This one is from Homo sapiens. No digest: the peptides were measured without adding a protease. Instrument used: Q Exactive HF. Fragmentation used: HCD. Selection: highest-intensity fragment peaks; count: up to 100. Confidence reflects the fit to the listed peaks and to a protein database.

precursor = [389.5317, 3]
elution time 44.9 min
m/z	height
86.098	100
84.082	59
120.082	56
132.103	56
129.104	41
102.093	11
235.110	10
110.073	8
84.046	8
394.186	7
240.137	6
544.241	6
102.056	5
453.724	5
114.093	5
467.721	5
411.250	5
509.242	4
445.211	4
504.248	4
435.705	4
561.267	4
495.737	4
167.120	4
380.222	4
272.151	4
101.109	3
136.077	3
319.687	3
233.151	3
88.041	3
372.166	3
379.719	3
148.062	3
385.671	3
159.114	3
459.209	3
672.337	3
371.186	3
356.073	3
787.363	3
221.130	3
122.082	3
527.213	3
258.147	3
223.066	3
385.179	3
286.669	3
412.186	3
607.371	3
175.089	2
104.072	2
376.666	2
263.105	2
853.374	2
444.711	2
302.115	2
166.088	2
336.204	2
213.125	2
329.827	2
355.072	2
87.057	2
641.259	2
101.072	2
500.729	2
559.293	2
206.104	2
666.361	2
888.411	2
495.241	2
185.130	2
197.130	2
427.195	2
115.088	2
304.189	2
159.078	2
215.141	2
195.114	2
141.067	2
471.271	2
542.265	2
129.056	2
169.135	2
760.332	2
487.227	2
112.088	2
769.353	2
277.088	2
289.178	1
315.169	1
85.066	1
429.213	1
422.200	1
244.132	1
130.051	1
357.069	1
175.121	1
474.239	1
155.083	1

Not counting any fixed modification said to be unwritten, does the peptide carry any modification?
Negative.

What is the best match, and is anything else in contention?
* KEGNDKDFTL (99%)

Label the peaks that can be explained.
immonium E-H2O 84.046 | immonium K-NH3 84.082 | immonium L/I 86.098 | immonium N 87.057 | immonium D 88.041 | a1+ 101.109 | immonium E 102.056 | y1-H2O+ 114.093 | immonium F 120.082 | y1+ 132.103 | b4-H2O++ 206.104 | y2-H2O+ 215.141 | y2+ 233.151 | DF-CO internal 235.110 | b2-H2O+ 240.137 | DK internal 244.132 | b2+ 258.147 | DF internal 263.105 | b3+ 315.169 | y3+ 380.222 | b7-H2O++ 385.179 | b7-NH3++ 385.671 | b7++ 394.186 | b4-NH3+ 412.186 | b4+ 429.213 | b8-NH3++ 459.209 | b8++ 467.721 | b9-H2O++ 509.242 | b5-NH3+ 527.213 | b5+ 544.241 | b6+ 672.337 | b7-H2O+ 769.353 | b7+ 787.363

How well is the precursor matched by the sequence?
Computed m/z 389.5278, giving +10.1 ppm error.